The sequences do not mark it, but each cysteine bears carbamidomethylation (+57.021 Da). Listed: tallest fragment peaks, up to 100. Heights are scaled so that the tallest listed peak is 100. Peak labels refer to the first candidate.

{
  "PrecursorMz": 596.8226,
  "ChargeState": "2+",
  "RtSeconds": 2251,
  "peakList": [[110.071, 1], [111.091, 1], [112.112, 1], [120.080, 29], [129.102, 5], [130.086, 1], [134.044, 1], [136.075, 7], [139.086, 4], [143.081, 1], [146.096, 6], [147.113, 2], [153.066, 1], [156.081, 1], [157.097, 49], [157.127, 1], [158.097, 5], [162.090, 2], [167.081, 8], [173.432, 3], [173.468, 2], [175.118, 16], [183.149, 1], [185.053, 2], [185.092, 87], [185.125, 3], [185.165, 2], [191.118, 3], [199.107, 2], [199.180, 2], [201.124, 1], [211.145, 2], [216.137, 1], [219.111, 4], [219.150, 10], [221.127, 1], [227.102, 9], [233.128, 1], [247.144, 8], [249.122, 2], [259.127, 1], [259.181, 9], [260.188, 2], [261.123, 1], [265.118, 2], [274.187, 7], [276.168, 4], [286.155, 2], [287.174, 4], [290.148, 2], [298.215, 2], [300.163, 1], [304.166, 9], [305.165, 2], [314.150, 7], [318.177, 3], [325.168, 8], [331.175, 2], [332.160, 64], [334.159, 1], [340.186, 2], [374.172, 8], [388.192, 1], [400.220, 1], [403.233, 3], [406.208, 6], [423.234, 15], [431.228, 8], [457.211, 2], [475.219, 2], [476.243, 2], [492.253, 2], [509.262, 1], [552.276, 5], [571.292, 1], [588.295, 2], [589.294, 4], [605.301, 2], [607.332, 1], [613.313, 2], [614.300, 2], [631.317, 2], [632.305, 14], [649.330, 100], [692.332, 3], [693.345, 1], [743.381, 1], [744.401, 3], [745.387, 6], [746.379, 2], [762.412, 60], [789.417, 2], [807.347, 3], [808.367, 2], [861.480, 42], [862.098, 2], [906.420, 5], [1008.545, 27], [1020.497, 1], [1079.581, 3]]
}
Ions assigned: 120.080 is F immonium; 157.097 is a2; 167.081 is b2-H2O; 175.118 is y1; 183.149 is int LP-CO; 185.092 is b2; 191.118 is int AF-CO; 199.107 is int PE-CO; 211.145 is int LP; 219.111 is int AF; 219.150 is int FV-CO; 221.127 is int FT-CO; 227.102 is int PE; 247.144 is int FV; 249.122 is int FT; 276.168 is y2; 304.166 is a3; 314.150 is b3-H2O; 325.168 is y5^2+; 332.160 is b3; 340.186 is int LPE; 374.172 is int PEF; 403.233 is a4; 406.208 is y3-NH3; 423.234 is y3; 431.228 is b4; 475.219 is int PEFT; 552.276 is y4; 631.317 is y5-H2O; 632.305 is y5-NH3; 649.330 is y5; 744.401 is y6-H2O; 745.387 is y6-NH3; 762.412 is y6; 861.480 is y7; 1008.545 is y8; 1079.581 is y9
First choice: (+42.01)-AAFVLPEFTR
Estimated probability: 85%
Alternatives: n/a
Calculated mass: 1191.6288 Da
Mass error: +1.5 ppm
Share of listed intensity explained: 81%
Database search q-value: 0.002
From protein: Spermidine synthase (Srm, Q64674)
Position in protein: 286-295
Measured neutral mass: 1191.631 Da
Order taken from the database: none

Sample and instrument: Taxonomy: Mus musculus. The peptides come from proteins digested with trypsin. Setup: Orbitrap Fusion, HCD.